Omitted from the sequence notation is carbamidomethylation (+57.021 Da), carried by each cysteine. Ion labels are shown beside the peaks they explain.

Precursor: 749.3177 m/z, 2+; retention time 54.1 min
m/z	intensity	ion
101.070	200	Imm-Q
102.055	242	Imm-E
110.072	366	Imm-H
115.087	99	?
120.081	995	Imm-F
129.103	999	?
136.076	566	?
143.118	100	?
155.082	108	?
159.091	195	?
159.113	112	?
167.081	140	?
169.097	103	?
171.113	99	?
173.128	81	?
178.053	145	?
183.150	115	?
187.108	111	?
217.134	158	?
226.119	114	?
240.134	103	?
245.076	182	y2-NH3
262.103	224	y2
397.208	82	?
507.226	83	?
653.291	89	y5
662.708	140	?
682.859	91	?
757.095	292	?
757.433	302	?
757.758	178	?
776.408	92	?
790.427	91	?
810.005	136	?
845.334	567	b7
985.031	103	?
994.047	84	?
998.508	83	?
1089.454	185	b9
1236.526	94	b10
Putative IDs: {"TSEDHFQPFFNE": "probable"}
Modifications: none
Chemical formula: C68H88N16O23
Monoisotopic mass: 1496.6208 Da
Error: +0.0 ppm
Bond coverage: 3 of 11
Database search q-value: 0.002
Organism: Bos taurus
Measured neutral mass: 1496.621 Da
Residues whose order the peaks leave open: T1-Q7, P8-F9, N11-E12

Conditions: Species: Mus musculus. Was there a digestion step? No, the peptides were measured without protease treatment. Instrument: Q Exactive.